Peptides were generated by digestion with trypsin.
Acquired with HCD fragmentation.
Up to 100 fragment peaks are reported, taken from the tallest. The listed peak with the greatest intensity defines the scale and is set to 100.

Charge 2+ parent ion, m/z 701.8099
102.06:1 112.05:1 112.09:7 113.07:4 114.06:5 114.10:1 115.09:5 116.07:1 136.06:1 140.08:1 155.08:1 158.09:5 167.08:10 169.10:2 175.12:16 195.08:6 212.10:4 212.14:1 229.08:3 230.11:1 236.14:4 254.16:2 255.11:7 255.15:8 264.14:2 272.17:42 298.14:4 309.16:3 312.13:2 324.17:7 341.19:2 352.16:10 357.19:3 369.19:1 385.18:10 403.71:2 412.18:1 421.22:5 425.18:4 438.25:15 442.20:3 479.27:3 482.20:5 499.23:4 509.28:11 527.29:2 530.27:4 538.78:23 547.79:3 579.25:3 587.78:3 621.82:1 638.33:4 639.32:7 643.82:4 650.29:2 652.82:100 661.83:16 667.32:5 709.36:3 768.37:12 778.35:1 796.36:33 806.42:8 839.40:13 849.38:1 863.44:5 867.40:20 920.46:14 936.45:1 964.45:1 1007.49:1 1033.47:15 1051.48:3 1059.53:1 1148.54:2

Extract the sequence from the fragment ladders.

The precursor ion (m/z 701.8099, charge 2+) has a neutral mass of 1401.605 Da.

b series read N-terminus first; origin at a proton (1.007):
b1 114.06: +113.05 = A with the terminal +42.01
b2 229.08: +115.02 = D
b3 385.18: +156.10 = R
b4 442.20: +57.02 = G
b5 499.23: +57.03 = G
b7 667.32: +168.09 = possibly A + P
b8 796.36: +129.04 = E
b9 867.40: +71.04 = A
b10 964.45: +97.05 = P
Last b -> MH+ - H2O (whole peptide): 420.15 = a gap (residues unknown)

What the steps support is [Acetyl]-ADRGG{168.09}EAP{420.15}; they leave the rest open.

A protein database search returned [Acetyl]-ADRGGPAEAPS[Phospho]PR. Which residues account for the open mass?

The gap of 168.09 is PA, calculated 168.090.
The gap of 420.15 is S[Phospho]PR, calculated 420.152.
The whole peptide comes to 1401.604 Da, against 1401.605 measured.

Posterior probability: 0.99
Ion assignments: {"175.12": "y1", "272.17": "y2", "114.06": "b1", "229.08": "b2", "385.18": "b3", "442.20": "b4", "499.23": "b5", "667.32": "b7", "796.36": "b8", "867.40": "b9", "964.45": "b10", "158.09": "y1-NH3", "254.16": "y2-H2O", "255.15": "y2-NH3", "341.19": "y3-H3PO4", "438.25": "y4-H3PO4", "509.28": "y5-H3PO4", "638.33": "y6-H3PO4", "709.36": "y7-H3PO4", "806.42": "y8-H3PO4", "403.71": "y8-H3PO4++", "863.44": "y9-H3PO4", "920.46": "y10-H3PO4", "538.78": "y11-H3PO4++", "425.18": "b4-NH3", "482.20": "b5-NH3", "579.25": "b6-NH3", "650.29": "b7-NH3", "778.35": "b8-H2O", "849.38": "b9-H2O", "1033.47": "b11-H3PO4", "357.19": "a3", "639.32": "a7", "768.37": "a8", "839.40": "a9", "936.45": "a10", "652.82": "precursor-H3PO4++", "155.08": "int GP", "169.10": "int PA", "212.10": "int GGP", "298.14": "int PAE", "102.06": "E immonium", "112.09": "R-NH3 immonium"}